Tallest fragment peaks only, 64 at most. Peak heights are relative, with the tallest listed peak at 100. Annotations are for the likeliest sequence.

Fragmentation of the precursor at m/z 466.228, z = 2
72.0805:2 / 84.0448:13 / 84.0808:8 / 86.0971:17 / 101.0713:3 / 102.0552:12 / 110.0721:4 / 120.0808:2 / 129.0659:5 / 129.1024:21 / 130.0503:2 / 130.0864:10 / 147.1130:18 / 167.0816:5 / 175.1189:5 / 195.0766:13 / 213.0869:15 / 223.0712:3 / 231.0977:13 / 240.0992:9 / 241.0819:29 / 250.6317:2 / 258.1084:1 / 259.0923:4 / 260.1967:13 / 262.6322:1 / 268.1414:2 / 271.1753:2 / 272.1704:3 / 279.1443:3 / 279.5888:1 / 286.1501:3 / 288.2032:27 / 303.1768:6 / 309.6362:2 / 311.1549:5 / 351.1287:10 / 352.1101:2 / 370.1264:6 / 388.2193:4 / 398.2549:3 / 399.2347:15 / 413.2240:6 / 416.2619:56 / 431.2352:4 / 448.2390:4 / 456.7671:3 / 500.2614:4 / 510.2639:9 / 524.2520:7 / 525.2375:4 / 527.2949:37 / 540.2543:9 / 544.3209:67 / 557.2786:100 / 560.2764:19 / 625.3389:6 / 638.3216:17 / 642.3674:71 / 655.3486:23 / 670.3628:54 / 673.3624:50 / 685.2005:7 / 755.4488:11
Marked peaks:
544.3209,y4
416.2619,y3
673.3624,y5
527.2949,y4-17
241.0819,b2-18
288.2032,y2
655.3486,y5-18
86.0971,imm(L/I)
399.2347,y3-17
84.0448,imm(E-18)
231.0977,a2
102.0552,a1
240.0992,internal-EQ-18
413.2240,internal-QQR
370.1264,b3-18
259.0923,b2
101.0713,imm(Q)
271.1753,y2-17
258.1084,internal-EQ
Possible sequences:
1) EEEQQRL [0.98]
Modified residues: none; Backbone bonds with an ion: 4 of 6; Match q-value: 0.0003; Precursor neutral mass: 930.441 Da; Peptide ends: one end was not made by the enzyme

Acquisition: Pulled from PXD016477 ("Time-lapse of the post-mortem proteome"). Organism of origin: Mus musculus. The sample: strain: CBB6F1; material: mandible (dentary); genotype: wild type; treatment: post-mortem at 21 °C; time: 24 h post-mortem. Digest: trypsin. Note that the instrument was Q Exactive.